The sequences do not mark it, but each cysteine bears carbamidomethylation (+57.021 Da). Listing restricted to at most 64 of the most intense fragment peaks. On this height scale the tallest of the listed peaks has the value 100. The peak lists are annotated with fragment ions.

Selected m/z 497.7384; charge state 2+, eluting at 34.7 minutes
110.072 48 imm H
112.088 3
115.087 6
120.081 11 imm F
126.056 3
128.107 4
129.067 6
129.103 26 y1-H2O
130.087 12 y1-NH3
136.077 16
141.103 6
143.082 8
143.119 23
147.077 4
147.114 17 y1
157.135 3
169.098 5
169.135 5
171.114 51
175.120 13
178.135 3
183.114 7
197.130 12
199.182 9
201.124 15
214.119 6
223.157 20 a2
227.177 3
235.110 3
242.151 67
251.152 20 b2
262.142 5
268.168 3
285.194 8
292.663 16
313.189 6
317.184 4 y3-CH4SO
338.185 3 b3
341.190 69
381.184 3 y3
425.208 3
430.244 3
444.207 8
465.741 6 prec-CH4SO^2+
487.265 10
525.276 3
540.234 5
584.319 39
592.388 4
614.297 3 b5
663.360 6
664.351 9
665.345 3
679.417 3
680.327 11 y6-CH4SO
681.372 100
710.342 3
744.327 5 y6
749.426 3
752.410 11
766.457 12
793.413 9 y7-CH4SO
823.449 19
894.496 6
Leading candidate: HLSFESM[Oxidation]K
Confidence: confident
Chemical formula: C43H67N11O14S
Calculated monoisotopic mass: 993.4590 Da
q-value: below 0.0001
Order taken from the database: H1-L2, F4-E5, S6-M7
Apparently also in the isolation window: VAAAPPGPASR (2+), giving b2 171.114, y1 175.120, b3 242.151, b4 313.189, y4 430.244, y5 487.265, y6 584.319, y7 681.372, y8 752.410, y9 823.449

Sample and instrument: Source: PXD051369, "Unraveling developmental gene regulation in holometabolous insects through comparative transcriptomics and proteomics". The sample under study is from Bombyx mori. Cleavage enzyme: trypsin. The mass spectrometer used was Orbitrap Exploris 480, with HCD as the fragmentation method.